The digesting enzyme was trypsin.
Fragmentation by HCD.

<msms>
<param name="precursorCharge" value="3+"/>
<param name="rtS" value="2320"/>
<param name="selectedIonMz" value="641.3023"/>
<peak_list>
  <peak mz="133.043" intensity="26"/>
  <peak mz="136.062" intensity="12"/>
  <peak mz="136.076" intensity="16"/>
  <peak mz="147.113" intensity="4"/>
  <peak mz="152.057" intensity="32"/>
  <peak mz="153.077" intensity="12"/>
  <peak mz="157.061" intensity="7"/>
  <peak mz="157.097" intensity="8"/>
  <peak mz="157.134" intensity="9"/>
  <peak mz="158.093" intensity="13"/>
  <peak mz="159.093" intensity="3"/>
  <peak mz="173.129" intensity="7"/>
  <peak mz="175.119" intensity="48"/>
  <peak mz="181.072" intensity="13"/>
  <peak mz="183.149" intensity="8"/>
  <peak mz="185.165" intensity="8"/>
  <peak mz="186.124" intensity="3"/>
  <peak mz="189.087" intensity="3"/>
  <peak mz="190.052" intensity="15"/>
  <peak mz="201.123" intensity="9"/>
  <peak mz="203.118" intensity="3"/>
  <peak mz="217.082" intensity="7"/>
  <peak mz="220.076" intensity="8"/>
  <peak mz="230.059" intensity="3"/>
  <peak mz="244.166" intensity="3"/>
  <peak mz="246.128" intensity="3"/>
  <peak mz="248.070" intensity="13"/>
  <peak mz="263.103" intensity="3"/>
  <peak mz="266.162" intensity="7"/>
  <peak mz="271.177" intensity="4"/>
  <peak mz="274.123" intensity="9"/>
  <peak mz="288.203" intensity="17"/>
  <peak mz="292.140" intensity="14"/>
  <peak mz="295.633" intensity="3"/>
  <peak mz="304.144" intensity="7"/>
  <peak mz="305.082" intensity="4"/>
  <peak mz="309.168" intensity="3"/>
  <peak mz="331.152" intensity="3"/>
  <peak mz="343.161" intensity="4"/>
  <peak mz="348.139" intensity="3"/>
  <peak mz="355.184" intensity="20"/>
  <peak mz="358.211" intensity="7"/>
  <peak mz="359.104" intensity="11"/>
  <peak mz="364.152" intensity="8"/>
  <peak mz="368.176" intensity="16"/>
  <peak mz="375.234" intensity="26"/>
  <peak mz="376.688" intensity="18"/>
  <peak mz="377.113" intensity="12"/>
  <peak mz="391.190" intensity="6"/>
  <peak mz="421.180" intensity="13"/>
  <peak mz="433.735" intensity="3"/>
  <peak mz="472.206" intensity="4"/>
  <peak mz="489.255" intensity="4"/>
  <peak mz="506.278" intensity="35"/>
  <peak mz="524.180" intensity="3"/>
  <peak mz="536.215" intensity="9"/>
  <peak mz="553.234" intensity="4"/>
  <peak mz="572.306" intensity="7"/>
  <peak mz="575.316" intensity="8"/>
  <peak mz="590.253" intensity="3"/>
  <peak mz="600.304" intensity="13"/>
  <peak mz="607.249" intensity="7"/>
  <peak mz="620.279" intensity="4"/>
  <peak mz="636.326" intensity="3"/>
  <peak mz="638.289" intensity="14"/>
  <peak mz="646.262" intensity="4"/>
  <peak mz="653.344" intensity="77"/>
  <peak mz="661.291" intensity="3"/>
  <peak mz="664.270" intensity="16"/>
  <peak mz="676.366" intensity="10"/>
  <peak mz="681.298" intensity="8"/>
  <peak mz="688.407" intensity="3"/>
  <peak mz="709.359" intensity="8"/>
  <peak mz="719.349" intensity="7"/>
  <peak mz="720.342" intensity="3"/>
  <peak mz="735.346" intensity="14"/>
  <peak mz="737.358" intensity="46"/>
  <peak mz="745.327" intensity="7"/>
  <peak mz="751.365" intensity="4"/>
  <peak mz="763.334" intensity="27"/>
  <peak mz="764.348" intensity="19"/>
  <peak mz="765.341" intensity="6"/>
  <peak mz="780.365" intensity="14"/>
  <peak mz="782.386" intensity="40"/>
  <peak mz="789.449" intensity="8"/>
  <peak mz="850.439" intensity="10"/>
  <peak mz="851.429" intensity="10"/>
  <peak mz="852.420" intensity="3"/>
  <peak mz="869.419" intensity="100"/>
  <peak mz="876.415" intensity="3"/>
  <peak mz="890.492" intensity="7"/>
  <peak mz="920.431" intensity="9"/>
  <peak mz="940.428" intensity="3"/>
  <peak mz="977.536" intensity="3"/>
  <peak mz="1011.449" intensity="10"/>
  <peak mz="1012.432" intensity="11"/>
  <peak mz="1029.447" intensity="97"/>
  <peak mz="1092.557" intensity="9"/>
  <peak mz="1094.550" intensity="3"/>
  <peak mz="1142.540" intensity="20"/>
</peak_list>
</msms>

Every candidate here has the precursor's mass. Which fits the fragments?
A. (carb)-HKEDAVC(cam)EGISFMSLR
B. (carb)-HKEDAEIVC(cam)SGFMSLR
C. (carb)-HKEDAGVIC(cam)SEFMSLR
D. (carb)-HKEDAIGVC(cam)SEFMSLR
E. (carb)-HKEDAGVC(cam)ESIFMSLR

C, (carb)-HKEDAGVIC(cam)SEFMSLR. Ion matches (b and y): 9 for A, 8 for B, 14 for C, 12 for D and 11 for E.

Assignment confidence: 0.99
Peak identities:
| m/z | ion |
|---|---|
| 869.419 | y7 |
| 1029.447 | y8 |
| 653.344 | y5 |
| 175.119 | y1 |
| 782.386 | y6 |
| 506.278 | y4 |
| 763.334 | b7-NH3 |
| 375.234 | y3 |
| 133.043 | imm(C(cam)) |
| 1142.540 | y9 |
| 288.203 | y2 |
| 664.270 | b6-NH3 |
| 780.365 | b7 |
| 292.140 | b2-NH3 |
| 248.070 | C(cam)S internal |
| 421.180 | b3-NH3 |
| 158.093 | y1-NH3 |
| 181.072 | b1 |
| 377.113 | C(cam)SE internal |
| 153.077 | a1 |
| 1012.432 | y8-NH3 |
| 359.104 | C(cam)SE-H2O internal |
| 1011.449 | y8-H2O |
| 536.215 | b4-NH3 |
| 274.123 | IC(cam) internal |
| 201.123 | SL internal |
| 681.298 | b6 |
| 157.097 | GV internal |
| 364.152 | SEF internal |
| 220.076 | C(cam)S-CO internal |
| 358.211 | y3-NH3 |
| 607.249 | b5-NH3 |
| 217.082 | SE internal |
| 173.129 | SL-CO internal |
| 343.161 | DAGV internal |
| 271.177 | y2-NH3 |
| 553.234 | b4 |
| 489.255 | y4-NH3 |
| 189.087 | SE-CO internal |
| 524.180 | C(cam)SEF internal |
| 876.415 | b8-NH3 |
| 309.168 | b2 |
| 246.128 | IC(cam)-CO internal |
| 230.059 | C(cam)S-H2O internal |